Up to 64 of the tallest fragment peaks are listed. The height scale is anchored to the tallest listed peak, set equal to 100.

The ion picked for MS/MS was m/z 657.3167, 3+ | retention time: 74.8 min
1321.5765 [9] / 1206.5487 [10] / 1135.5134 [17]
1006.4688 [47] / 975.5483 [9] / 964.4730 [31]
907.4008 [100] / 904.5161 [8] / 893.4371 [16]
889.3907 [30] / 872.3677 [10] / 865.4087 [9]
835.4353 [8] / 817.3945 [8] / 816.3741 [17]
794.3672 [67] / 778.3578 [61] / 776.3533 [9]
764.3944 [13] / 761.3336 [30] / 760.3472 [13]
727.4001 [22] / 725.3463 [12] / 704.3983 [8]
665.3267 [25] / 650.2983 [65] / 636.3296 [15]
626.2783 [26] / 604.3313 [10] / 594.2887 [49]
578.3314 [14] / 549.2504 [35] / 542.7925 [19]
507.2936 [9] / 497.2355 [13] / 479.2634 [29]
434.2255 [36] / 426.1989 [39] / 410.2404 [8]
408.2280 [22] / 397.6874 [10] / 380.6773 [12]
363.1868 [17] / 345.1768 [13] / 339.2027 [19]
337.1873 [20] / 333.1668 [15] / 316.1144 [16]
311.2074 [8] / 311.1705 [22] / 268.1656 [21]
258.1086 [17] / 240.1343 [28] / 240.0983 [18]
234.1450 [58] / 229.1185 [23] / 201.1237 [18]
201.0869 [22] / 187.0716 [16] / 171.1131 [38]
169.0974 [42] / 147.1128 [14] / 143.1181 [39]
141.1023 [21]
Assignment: VAPAPAAADAEVEQTDAESK 99%
PTMs: none | Elemental formula: C82H132N22O34 | Mass error: +0.3 ppm | Backbone bonds with an ion: 17 of 19 | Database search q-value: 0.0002 | From protein: A-kinase anchor protein 8 (AKAP8, O43823) | Location: 667-686 | Protein's organism: Homo sapiens | Order taken from the database: V1-A2, P5-A6
Ions assigned:
1321.5765 [9] = y12+ / 1206.5487 [10] = y11+ / 1135.5134 [17] = y10+
1006.4688 [47] = y9+ / 975.5483 [9] = none / 964.4730 [31] = b11+
907.4008 [100] = y8+ / 904.5161 [8] = none / 893.4371 [16] = none
889.3907 [30] = y8-H2O+ / 872.3677 [10] = none / 865.4087 [9] = none
835.4353 [8] = b10+ / 817.3945 [8] = none / 816.3741 [17] = y16++
794.3672 [67] = none / 778.3578 [61] = y7+ / 776.3533 [9] = none
764.3944 [13] = b9+ / 761.3336 [30] = y7-NH3+ / 760.3472 [13] = y7-H2O+
727.4001 [22] = none / 725.3463 [12] = none / 704.3983 [8] = none
665.3267 [25] = none / 650.2983 [65] = y6+ / 636.3296 [15] = none
626.2783 [26] = none / 604.3313 [10] = none / 594.2887 [49] = none
578.3314 [14] = b7+ / 549.2504 [35] = y5+ / 542.7925 [19] = none
507.2936 [9] = b6+ / 497.2355 [13] = internal PAAADA / 479.2634 [29] = internal PAPAAA
434.2255 [36] = y4+ / 426.1989 [39] = internal PAAAD / 410.2404 [8] = none
408.2280 [22] = none / 397.6874 [10] = none / 380.6773 [12] = y7-H2O++
363.1868 [17] = y3+ / 345.1768 [13] = y3-H2O+ / 339.2027 [19] = b4+
337.1873 [20] = internal APAP / 333.1668 [15] = none / 316.1144 [16] = internal DAE
311.2074 [8] = a4+ / 311.1705 [22] = internal APAA / 268.1656 [21] = b3+
258.1086 [17] = internal EQ / 240.1343 [28] = internal APA / 240.0983 [18] = internal EQ-H2O
234.1450 [58] = y2+ / 229.1185 [23] = internal EV / 201.1237 [18] = internal EV-CO
201.0869 [22] = internal AE / 187.0716 [16] = internal AD / 171.1131 [38] = b2+
169.0974 [42] = internal AP / 147.1128 [14] = y1+ / 143.1181 [39] = a2+
141.1023 [21] = internal AP-CO

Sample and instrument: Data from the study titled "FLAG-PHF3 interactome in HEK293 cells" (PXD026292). The sample was sourced from Homo sapiens. Recorded for this sample: strain: HEK293T; material: cells (anti-FLAG immunoprecipitate); time: 48 h after transfection. Protein cleavage by trypsin. The instrument in this experiment was Q Exactive; ions were fragmented by HCD.